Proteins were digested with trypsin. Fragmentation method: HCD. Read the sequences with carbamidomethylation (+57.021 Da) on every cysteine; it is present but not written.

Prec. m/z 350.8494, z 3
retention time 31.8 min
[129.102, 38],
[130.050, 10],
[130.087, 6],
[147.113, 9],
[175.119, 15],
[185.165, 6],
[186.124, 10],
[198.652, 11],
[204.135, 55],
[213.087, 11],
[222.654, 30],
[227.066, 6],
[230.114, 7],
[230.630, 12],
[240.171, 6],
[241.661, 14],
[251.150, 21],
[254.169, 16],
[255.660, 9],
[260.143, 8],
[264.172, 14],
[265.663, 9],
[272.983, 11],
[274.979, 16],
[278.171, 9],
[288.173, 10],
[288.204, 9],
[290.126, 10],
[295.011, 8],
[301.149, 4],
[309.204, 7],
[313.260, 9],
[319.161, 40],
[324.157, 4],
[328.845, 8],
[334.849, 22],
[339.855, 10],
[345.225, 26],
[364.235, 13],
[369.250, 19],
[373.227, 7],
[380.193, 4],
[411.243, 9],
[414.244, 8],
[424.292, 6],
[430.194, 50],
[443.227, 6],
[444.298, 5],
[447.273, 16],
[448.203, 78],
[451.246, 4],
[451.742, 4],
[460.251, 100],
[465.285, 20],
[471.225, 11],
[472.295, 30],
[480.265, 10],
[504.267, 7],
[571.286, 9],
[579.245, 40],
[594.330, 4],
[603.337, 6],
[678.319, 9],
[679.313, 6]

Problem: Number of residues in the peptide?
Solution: Residues: 9.

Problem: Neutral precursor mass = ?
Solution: Multiplying (m/z − 1.00728) by 3 gives a neutral mass of 1049.526 Da.

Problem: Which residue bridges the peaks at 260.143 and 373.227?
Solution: Spacing 113.084 -> leucine or isoleucine (L/I), residue mass 113.084.

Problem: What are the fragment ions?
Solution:
  147.113 y1
  204.135 y2
  319.161 y3
  448.203 y4
  579.245 y5
  290.126 y5(2+)
  678.319 y6
  460.251 y8(2+)
  260.143 b2
  373.227 b3
  472.295 b4
  603.337 b5
  129.102 y1-18
  130.087 y1-17
  186.124 y2-18
  301.149 y3-18
  430.194 y4-18
  451.246 y8-18(2+)
  444.298 a4

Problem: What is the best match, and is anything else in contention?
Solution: MKLVMEDGK (99%)

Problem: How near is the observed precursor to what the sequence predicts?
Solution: Referenced to the computed m/z of 350.8489, the error is +1.4 ppm.